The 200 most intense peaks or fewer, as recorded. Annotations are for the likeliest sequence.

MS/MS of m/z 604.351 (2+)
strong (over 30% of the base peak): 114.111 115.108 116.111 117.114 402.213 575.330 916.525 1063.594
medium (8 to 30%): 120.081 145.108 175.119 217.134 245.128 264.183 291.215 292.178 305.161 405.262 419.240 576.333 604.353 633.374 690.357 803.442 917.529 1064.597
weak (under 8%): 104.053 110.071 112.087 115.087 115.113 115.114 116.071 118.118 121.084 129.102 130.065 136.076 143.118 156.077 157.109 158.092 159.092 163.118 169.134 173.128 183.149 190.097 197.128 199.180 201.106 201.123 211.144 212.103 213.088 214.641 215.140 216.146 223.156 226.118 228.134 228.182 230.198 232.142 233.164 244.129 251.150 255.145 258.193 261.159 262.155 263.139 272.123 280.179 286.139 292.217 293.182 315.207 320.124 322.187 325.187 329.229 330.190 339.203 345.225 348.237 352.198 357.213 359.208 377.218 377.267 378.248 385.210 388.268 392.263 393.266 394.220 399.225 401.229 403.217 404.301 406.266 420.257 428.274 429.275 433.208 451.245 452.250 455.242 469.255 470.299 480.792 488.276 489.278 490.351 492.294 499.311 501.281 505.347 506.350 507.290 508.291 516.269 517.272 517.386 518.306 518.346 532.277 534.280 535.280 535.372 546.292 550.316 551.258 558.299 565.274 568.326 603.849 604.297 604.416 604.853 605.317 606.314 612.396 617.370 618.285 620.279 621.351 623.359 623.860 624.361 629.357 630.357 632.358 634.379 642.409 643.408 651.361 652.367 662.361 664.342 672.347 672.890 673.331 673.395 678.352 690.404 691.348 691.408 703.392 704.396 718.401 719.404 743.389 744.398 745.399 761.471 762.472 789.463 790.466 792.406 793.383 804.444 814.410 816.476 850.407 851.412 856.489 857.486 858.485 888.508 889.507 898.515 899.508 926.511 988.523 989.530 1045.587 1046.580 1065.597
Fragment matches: y5 575.33; reporter ion 117.11; reporter ion 116.11; y3-NH3 402.21; reporter ion 115.11; reporter ion 114.11; y8 916.53; intact tag 145.11; b1 292.18; y7 803.44; prec^2+ 604.35; y1 175.12; y3 419.24; y6 690.36; y5 iso1 576.33; b4 633.37; b2 405.26; Imm-F 120.08; y8 iso1 917.53; a1 264.18; PF-CO internal 217.13; PF internal 245.13; y2-NH3 305.16; prec^2+ iso1 604.85; b3 518.35; y7 iso1 804.44; b6 789.46; y3-NH3 iso1 403.22; y1-NH3 158.09; a6 761.47; a3 490.35; a2 377.27; b4 iso1 634.38; LDG internal 286.14; y2 322.19; b1 iso1 293.18; y6-NH3 673.33; y4 518.31; b2 iso1 406.27; y4-NH3 501.28; VP internal 197.13; reporter ion 115.11; DGV internal 272.12; y1-H2O 157.11; Imm-F iso1 121.08; reporter ion 115.11; Imm-R-NH3 112.09; LLDG internal 399.23; y8-H2O 898.52; VP-CO internal 169.13; y5-NH3 558.30; reporter ion iso1 118.12; y3-H2O 401.23; LDGV internal 385.21; a6 iso1 762.47; b6 iso1 790.47; y6-H2O 672.35
Suggested sequence: (itraq4)-FLLDGVPFR - very strong, 99%
Backbone bonds with an ion: 8 of 8 | Order not shown by the fragments: none

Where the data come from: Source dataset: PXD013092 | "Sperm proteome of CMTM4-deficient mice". Species: Mus musculus. The sample: material: sperm; itraq mix: Cmtm4 knockout and wild type. Digested with trypsin. The peptides were measured on Q Exactive.